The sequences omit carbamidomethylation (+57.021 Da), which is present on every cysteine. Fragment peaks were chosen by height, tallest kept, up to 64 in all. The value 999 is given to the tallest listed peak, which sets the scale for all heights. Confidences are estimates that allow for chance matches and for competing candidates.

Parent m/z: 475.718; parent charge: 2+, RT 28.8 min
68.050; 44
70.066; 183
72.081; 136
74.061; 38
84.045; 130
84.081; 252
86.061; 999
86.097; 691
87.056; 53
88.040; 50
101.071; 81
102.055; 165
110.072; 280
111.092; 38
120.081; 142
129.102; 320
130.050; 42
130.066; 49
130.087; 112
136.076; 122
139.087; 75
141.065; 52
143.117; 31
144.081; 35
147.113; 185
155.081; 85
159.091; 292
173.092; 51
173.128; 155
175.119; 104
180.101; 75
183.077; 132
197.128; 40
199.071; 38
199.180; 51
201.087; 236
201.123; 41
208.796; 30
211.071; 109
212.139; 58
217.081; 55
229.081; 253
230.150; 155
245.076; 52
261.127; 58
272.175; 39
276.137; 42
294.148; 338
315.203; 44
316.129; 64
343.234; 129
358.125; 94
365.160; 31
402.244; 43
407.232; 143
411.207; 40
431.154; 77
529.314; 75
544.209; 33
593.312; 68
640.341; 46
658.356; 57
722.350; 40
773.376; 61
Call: (+42.01)-ADEWLM(+15.99)K
Assignment confidence: 85%
Alternative assignments: anything else (15%)
Modifications: acetylation on the N-terminus and oxidation on M6
Elemental formula: C42H63N9O14S
Backbone bonds with an ion: 5 of 6
Residues whose order the peaks leave open: A1-D2
Assignments: 84.045 (immonium E-H2O), 84.081 (immonium K-NH3), 86.061 (a1), 86.097 (immonium L/I), 88.040 (immonium D), 102.055 (immonium E), 129.102 (y1-H2O), 130.087 (y1-NH3), 147.113 (y1), 159.091 (immonium W), 201.087 (a2), 211.071 (b2-H2O), 217.081 (int(DE-CO)), 229.081 (b2), 230.150 (y2-CH4SO), 245.076 (int(DE)), 261.127 (int(LM(+15.99))), 276.137 (y2-H2O), 294.148 (y2), 316.129 (int(EW)), 343.234 (y3-CH4SO), 358.125 (b3), 407.232 (y3), 431.154 (int(DEW)), 529.314 (y4-CH4SO), 544.209 (b4), 593.312 (y4), 658.356 (y5-CH4SO), 722.350 (y5)

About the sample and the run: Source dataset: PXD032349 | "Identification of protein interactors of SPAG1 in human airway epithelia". Species: Homo sapiens. For digestion, trypsin was used. Acquisition details: instrument Q Exactive HF, fragmentation HCD.